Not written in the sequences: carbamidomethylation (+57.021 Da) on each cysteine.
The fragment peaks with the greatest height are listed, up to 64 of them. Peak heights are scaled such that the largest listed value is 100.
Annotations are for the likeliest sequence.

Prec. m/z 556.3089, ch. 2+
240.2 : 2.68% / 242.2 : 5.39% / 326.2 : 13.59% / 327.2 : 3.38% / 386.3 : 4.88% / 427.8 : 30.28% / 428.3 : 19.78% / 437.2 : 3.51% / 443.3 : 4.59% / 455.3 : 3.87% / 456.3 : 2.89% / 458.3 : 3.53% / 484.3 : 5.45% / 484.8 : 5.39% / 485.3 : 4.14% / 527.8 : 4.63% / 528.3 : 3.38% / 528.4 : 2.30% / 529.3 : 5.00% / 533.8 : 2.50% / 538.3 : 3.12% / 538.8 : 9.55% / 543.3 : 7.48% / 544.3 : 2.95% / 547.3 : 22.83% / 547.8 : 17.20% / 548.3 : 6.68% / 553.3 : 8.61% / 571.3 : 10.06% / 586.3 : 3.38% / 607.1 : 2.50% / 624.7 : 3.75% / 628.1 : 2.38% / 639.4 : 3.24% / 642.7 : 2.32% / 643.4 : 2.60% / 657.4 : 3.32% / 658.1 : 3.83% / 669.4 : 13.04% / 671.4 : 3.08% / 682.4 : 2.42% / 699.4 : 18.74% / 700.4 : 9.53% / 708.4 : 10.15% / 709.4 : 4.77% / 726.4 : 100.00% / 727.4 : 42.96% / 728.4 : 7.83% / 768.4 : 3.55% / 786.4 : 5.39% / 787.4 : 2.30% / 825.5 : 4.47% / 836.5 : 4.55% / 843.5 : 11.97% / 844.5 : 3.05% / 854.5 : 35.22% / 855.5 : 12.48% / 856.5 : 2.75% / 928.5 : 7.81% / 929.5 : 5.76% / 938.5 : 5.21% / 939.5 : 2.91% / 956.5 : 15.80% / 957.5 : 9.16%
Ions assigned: 326.2 [y3] | 455.3 [y4] | 669.4 [y6] | 726.4 [y7] | 854.5 [y8] | 427.8 [y8(2+)] | 484.3 [y9(2+)] | 527.8 [y10(2+)] | 386.3 [b4] | 443.3 [b5] | 657.4 [b7] | 786.4 [b8] | 843.5 [b9] | 956.5 [b10] | 437.2 [y4-H2O] | 708.4 [y7-H2O] | 836.5 [y8-H2O] | 240.2 [b3-H2O] | 639.4 [b7-H2O] | 768.4 [b8-H2O] | 825.5 [b9-H2O] | 938.5 [b10-H2O] | 928.5 [a10] | 547.3 [p-H2O(2+)] | 709.4 [y7-H2O isotope] | 727.4 [y7 isotope] | 787.4 [b8 isotope] | 844.5 [b9 isotope] | 855.5 [y8 isotope] | 957.5 [b10 isotope]
Best hit: GSIKGLTEGLH (99%)
Molecular formula: C48H82N14O16
Theoretical neutral mass: 1110.6033 Da
Mass error: -0.1 ppm
Explained intensity: 67%
Bonds covered: 9 of 10
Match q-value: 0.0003
Termini: one end was not made by the enzyme
Order not fixed by the main ion series: L6-T7

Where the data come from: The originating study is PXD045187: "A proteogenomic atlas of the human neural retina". Sample from Homo sapiens. The protein sample was treated with chymotrypsin for digestion. The measurements were made on timsTOF Pro 2. Low-resolution MS/MS; allow 0.5 m/z on fragment masses.